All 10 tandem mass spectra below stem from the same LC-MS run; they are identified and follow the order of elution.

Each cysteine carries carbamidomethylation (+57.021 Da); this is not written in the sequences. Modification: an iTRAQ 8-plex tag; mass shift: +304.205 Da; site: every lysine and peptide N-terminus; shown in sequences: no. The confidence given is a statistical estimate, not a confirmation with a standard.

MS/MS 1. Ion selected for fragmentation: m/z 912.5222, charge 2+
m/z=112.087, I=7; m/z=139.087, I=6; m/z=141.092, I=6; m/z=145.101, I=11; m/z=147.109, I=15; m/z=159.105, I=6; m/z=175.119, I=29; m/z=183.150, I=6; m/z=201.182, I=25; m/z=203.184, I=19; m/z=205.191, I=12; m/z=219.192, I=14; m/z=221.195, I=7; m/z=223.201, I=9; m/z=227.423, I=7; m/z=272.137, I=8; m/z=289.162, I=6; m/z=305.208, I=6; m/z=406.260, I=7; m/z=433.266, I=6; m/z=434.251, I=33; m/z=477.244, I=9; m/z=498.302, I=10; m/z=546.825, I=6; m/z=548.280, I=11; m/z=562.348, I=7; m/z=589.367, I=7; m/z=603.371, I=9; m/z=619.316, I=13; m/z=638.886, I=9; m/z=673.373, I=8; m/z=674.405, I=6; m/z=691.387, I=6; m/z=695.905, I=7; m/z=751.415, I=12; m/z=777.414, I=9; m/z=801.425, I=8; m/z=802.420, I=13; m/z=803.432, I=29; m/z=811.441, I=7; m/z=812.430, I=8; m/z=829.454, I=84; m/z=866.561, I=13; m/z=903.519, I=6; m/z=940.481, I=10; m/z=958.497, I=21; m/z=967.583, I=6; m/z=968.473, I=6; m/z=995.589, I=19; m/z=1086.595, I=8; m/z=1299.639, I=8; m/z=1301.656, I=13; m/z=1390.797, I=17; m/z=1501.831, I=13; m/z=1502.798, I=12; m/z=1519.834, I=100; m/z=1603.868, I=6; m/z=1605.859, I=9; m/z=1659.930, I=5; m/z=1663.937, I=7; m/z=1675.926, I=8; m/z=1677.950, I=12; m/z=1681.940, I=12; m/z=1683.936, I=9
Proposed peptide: EKEPIAASTNR 0.99
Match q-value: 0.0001 | Observed mass: 1823.030 Da | Stretches of unproven order: P4-I5, S8-T9
Peaks accounted for: 829.454 (y8), 434.251 (b1), 175.119 (y1), 958.497 (y9), 995.589 (b3), 1390.797 (y10), 866.561 (b2), 619.316 (y6), 548.280 (y5), 940.481 (y9-18), 603.371 (b5^2), 477.244 (y4), 638.886 (b6^2), 812.430 (y8-17), 272.137 (y2-17), 406.260 (a1), 811.441 (y8-18), 112.087 (imm R-17), 695.905 (y10^2), 289.162 (y2), 903.519 (prec-18^2), 674.405 (b7^2)

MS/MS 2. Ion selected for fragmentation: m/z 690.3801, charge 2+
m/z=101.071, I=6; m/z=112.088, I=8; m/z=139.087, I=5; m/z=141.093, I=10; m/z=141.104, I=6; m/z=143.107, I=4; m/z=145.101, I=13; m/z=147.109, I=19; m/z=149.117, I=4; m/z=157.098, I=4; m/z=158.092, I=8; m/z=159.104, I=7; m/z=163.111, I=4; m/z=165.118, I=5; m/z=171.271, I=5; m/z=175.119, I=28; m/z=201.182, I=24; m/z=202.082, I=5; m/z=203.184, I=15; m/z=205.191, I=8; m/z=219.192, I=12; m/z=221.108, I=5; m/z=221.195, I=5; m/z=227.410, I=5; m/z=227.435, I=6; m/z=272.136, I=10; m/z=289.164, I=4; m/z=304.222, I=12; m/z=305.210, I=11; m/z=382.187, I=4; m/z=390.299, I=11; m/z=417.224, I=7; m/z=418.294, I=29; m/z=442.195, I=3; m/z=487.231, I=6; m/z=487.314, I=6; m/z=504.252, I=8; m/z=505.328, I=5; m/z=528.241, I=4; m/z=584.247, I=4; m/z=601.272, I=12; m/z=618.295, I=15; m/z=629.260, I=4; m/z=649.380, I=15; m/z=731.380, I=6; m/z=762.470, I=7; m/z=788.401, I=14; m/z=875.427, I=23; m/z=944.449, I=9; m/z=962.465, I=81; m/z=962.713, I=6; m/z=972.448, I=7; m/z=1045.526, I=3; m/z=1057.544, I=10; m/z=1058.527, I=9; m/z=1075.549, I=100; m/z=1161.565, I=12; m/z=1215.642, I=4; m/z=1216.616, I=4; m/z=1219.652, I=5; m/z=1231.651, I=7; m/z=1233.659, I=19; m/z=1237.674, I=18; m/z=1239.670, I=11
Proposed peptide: ISSGINSQNR 0.99
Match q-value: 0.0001 | Observed mass: 1378.746 Da | Stretches of unproven order: none
Peaks accounted for: 962.465 (y9), 418.294 (b1), 175.119 (y1), 875.427 (y8), 618.295 (y5), 649.380 (b4), 788.401 (y7), 601.272 (y5-17), 305.210 (intact tag), 390.299 (a1), 272.136 (y2-17), 944.449 (y9-18), 158.092 (y1-17), 504.252 (y4), 112.088 (imm R-17), 417.224 (y3), 762.470 (b5), 101.071 (imm Q), 731.380 (y6), 487.231 (y4-17), 487.314 (b2-18), 505.328 (b2), 202.082 (int. NS), 289.164 (y2)

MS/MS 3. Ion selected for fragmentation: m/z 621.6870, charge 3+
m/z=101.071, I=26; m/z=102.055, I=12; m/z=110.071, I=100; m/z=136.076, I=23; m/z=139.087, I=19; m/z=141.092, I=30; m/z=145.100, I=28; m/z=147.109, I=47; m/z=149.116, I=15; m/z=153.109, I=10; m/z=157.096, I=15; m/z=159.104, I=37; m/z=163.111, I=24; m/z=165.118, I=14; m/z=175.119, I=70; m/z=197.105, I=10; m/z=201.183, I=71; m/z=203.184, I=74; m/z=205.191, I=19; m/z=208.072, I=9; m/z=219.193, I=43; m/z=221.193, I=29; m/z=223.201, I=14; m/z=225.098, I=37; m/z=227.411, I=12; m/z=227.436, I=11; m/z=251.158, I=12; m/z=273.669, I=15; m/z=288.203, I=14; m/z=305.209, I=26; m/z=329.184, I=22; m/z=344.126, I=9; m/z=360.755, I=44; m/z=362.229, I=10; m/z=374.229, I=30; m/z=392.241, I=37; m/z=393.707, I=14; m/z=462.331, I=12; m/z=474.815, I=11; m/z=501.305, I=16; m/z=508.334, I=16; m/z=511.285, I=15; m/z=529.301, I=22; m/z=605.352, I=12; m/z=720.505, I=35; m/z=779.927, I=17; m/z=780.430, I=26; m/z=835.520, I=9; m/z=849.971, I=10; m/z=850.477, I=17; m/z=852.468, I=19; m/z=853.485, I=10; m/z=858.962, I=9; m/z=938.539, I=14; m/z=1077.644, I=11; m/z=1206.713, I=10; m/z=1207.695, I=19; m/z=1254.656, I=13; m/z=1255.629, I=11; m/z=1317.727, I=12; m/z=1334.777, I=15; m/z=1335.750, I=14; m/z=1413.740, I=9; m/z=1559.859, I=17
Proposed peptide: SHQEELDKLR 0.99
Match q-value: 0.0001 | Observed mass: 1862.039 Da | Stretches of unproven order: none
Peaks accounted for: 110.071 (imm H), 175.119 (y1), 360.755 (y3^2), 392.241 (b1), 720.505 (y3), 101.071 (imm Q), 780.430 (b8-17^2+i), 529.301 (b2), 329.184 (b3^2), 779.927 (b8-17^2), 501.305 (a2), 1334.777 (y8), 511.285 (b2-18), 288.203 (y2), 393.707 (b4^2), 1317.727 (y8-17), 102.055 (imm E), 474.815 (y5^2), 1077.644 (y6), 1206.713 (y7), 835.520 (y4)

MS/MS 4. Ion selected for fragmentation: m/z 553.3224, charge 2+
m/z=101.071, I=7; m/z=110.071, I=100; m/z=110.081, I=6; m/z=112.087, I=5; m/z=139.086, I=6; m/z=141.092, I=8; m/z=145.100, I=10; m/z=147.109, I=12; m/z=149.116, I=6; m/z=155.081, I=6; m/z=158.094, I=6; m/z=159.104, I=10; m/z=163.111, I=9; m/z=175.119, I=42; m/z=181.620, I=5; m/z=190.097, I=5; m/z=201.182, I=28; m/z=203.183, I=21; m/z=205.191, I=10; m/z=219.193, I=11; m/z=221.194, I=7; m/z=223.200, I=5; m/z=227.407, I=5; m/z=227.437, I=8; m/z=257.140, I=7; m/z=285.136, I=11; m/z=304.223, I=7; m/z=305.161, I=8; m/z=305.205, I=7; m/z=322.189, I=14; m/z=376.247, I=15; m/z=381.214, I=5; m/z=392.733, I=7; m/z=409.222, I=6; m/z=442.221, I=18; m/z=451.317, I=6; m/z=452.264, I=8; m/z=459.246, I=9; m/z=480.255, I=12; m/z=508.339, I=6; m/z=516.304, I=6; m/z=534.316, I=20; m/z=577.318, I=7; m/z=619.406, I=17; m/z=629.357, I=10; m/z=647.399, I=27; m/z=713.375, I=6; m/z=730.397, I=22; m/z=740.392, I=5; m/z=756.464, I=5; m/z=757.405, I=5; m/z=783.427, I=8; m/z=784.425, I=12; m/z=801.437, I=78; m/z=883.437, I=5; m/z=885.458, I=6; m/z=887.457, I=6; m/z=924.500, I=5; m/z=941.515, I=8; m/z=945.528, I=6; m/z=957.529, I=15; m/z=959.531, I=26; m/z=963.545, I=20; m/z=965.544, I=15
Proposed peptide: ATGLHFR 0.99
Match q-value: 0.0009 | Observed mass: 1104.630 Da | Stretches of unproven order: none
Peaks accounted for: 110.071 (imm H), 175.119 (y1), 647.399 (b4), 730.397 (y6), 534.316 (b3), 442.221 (y3-17), 619.406 (a4), 376.247 (b1), 322.189 (y2), 629.357 (y5), 459.246 (y3), 305.161 (y2-17), 392.733 (b5^2), 713.375 (y6-17), 516.304 (b3-18), 158.094 (y1-17), 112.087 (imm R-17)

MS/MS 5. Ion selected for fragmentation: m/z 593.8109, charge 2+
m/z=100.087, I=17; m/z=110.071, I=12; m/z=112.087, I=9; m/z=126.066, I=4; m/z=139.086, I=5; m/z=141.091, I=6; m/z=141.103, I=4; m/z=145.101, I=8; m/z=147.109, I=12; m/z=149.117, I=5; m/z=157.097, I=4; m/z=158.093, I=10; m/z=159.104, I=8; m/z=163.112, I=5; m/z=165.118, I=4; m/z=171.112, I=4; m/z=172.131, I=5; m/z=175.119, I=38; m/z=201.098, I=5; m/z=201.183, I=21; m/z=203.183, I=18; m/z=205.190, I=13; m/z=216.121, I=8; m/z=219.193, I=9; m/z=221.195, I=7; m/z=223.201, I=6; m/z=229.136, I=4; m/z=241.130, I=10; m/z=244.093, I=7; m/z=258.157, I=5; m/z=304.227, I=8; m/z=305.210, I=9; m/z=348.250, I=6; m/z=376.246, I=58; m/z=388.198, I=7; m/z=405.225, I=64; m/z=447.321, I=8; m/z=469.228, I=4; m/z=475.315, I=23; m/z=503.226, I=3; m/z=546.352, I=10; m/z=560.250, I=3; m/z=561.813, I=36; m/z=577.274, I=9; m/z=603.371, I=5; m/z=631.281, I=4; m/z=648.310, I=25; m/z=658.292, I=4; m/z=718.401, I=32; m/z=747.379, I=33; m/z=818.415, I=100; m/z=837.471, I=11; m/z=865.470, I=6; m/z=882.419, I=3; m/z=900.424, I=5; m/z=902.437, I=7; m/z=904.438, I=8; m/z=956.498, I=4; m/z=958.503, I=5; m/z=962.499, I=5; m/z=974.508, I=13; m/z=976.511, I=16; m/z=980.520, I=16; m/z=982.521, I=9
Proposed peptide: AVAGDFM[+15.9949]R 0.99
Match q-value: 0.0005 | Observed mass: 1185.607 Da | Stretches of unproven order: none
Peaks accounted for: 405.225 (y3-64), 376.246 (b1), 175.119 (y1), 561.813 (prec-64^2), 747.379 (y7-64), 718.401 (b5), 648.310 (y6-64), 475.315 (b2), 837.471 (a6), 546.352 (b3), 158.093 (y1-17), 577.274 (y5-64), 305.210 (intact tag), 112.087 (imm R-17), 447.321 (a2), 244.093 (int. AGD), 865.470 (b6), 348.250 (a1), 258.157 (y2-64), 603.371 (b4), 469.228 (y3)

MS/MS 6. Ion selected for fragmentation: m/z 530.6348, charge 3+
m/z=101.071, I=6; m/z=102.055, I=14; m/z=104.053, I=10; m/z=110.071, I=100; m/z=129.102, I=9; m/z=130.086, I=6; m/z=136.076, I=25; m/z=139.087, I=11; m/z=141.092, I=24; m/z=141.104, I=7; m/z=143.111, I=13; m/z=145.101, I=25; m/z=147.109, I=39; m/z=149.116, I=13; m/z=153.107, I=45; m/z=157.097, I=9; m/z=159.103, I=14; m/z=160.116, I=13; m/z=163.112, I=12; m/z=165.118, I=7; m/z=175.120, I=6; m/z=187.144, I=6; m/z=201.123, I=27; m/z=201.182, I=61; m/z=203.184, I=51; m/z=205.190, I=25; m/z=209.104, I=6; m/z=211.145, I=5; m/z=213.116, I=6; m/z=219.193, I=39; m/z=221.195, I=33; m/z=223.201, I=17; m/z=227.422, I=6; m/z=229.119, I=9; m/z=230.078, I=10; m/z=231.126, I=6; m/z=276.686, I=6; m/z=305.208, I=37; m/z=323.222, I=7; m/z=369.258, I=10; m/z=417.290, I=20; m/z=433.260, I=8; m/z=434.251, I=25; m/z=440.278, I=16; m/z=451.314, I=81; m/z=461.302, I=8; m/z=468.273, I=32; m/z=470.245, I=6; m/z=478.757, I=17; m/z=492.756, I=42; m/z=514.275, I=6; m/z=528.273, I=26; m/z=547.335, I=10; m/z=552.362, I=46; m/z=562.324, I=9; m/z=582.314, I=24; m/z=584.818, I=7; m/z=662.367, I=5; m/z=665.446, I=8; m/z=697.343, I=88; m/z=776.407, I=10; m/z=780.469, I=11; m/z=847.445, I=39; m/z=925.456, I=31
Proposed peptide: YNDIDLTK 0.99
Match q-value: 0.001 | Observed mass: 1588.883 Da | Stretches of unproven order: none
Peaks accounted for: 697.343 (b3), 451.314 (y1), 552.362 (y2), 305.208 (intact tag), 468.273 (b1), 925.456 (b5), 136.076 (imm Y), 582.314 (b2), 440.278 (a1), 780.469 (y4), 665.446 (y3), 276.686 (y2^2)

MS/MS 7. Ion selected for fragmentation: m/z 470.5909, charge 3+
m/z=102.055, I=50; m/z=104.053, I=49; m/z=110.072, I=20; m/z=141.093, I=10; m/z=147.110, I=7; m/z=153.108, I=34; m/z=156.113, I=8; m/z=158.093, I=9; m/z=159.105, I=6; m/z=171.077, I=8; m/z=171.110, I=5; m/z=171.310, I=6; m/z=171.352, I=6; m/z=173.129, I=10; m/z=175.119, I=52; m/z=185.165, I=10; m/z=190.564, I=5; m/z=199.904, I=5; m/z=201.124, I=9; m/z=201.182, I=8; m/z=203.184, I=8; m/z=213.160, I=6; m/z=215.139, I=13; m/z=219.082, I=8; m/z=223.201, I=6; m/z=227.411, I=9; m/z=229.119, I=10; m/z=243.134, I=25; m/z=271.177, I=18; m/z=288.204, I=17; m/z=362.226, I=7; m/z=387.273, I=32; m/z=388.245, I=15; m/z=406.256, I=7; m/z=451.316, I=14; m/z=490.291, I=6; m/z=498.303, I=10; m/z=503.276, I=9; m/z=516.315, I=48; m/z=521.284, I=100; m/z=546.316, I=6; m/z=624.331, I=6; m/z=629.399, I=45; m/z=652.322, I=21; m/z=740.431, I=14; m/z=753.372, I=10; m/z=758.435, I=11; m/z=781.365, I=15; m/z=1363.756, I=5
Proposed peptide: TDMELEVLR 0.99
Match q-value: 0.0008 | Observed mass: 1408.751 Da | Stretches of unproven order: none
Peaks accounted for: 521.284 (b2), 175.119 (y1), 102.055 (imm E), 104.053 (imm M), 516.315 (y4), 629.399 (y5), 387.273 (y3), 243.134 (int. EL), 652.322 (b3), 271.177 (y2-17), 288.204 (y2), 781.365 (b4), 740.431 (y6-18), 215.139 (int. EL-28), 758.435 (y6), 753.372 (a4), 229.119 (int. EV), 498.303 (y4-18), 185.165 (int. VL-28), 158.093 (y1-17), 201.124 (int. EV-28), 503.276 (b2-18), 406.256 (b1), 624.331 (a3), 213.160 (int. VL)

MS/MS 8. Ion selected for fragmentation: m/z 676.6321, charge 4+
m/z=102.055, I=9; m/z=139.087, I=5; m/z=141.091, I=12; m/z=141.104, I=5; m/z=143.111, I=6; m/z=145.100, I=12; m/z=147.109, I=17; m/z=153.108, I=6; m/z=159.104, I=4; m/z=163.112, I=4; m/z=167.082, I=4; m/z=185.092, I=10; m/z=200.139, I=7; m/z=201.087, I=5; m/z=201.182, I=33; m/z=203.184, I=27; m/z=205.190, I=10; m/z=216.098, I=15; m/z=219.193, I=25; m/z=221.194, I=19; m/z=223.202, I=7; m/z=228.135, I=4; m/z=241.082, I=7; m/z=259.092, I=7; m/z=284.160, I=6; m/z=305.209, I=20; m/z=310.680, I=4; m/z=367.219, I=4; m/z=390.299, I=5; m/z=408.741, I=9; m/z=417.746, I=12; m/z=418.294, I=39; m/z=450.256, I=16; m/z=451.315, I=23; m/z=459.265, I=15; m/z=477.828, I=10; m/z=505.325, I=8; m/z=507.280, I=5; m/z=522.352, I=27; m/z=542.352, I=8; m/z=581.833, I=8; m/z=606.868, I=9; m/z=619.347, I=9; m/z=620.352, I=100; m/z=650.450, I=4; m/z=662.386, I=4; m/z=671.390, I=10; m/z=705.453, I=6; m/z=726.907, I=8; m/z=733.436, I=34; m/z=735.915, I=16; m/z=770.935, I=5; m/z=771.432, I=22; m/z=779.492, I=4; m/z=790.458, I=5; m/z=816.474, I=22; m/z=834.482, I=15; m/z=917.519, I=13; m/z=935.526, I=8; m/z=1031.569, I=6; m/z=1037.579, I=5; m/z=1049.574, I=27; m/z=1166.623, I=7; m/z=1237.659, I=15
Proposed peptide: ISDLTTNLAEEEEKAK 0.99
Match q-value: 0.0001 | Observed mass: 2702.499 Da | Stretches of unproven order: none
Peaks accounted for: 620.352 (b3), 418.294 (b1), 733.436 (b4), 522.352 (y2), 1049.574 (b7), 451.315 (y1), 771.432 (y8^2), 816.474 (b5-18), 305.209 (intact tag), 735.915 (y7^2), 834.482 (b5), 216.098 (int. TN), 917.519 (b6-18), 477.828 (y3^2), 671.390 (y6^2), 102.055 (imm E), 606.868 (y5^2), 505.325 (b2), 542.352 (y4^2), 935.526 (b6), 726.907 (y7-18^2), 241.082 (int. EE-18), 200.139 (int. NL-28), 259.092 (int. EE), 1031.569 (b7-18), 201.087 (int. AE), 390.299 (a1), 228.135 (int. NL), 662.386 (y6-18^2)

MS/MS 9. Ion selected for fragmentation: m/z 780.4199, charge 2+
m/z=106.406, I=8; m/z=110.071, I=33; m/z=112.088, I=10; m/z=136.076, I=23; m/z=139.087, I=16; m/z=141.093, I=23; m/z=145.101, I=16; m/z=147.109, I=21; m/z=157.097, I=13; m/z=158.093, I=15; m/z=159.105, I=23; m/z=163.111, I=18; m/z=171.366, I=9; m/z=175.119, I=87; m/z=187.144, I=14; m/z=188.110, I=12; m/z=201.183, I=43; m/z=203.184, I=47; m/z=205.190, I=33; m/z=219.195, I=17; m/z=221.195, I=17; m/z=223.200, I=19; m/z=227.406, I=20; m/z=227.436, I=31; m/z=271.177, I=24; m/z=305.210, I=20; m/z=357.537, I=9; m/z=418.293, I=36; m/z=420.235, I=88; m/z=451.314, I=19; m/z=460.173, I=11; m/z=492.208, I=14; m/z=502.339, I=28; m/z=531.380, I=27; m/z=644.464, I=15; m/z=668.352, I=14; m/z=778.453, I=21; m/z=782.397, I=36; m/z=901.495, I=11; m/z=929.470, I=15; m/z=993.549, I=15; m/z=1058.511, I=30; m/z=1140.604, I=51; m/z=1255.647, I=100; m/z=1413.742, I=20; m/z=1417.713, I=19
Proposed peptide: DFTNFEITIR 0.99
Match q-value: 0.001 | Observed mass: 1558.825 Da | Stretches of unproven order: I7-I9
Peaks accounted for: 420.235 (b1), 175.119 (y1), 1140.604 (y9), 782.397 (b4), 1058.511 (b6), 502.339 (y4), 271.177 (y2-17), 778.453 (y6), 305.210 (intact tag), 993.549 (y8), 158.093 (y1-17), 929.470 (b5), 668.352 (b3), 492.208 (int. TNFE), 112.088 (imm R-17)

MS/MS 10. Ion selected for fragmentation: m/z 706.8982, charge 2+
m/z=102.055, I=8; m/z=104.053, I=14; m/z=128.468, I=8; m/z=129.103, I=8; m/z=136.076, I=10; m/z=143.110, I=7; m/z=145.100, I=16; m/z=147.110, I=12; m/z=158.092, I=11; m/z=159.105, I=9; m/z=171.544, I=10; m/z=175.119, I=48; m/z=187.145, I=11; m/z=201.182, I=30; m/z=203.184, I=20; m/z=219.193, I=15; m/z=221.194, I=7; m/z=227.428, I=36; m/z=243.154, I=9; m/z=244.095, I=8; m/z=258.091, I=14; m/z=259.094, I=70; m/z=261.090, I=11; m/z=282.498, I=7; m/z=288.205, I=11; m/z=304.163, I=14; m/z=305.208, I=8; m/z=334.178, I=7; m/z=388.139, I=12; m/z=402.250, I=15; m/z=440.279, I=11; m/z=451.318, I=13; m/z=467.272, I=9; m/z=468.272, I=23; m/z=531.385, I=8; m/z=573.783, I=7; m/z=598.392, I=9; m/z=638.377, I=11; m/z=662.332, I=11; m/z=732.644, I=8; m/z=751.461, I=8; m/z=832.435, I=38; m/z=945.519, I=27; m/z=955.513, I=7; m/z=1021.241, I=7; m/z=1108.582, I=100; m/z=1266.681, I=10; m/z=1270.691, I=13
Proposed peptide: YLGLMENLR 0.99
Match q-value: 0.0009 | Observed mass: 1411.782 Da | Stretches of unproven order: M5-E6
Peaks accounted for: 1108.582 (b7-17), 175.119 (y1), 832.435 (y7), 945.519 (y8), 468.272 (b1), 402.250 (y3), 104.053 (imm M), 440.279 (a1), 158.092 (y1-17), 638.377 (b3), 662.332 (y5), 288.205 (y2), 261.090 (int. ME), 136.076 (imm Y), 751.461 (b4), 244.095 (int. EN), 102.055 (imm E)

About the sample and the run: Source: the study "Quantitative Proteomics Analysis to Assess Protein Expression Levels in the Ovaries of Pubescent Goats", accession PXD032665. Taxon: Capra hircus. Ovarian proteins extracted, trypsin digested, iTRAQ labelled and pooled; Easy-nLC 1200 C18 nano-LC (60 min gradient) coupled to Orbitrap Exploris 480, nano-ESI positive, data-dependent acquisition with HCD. Conditions of this sample: strain: Anhui white goat; material: ovary; itraq mix: prepubertal and pubertal ovaries. The proteins underwent trypsin digestion.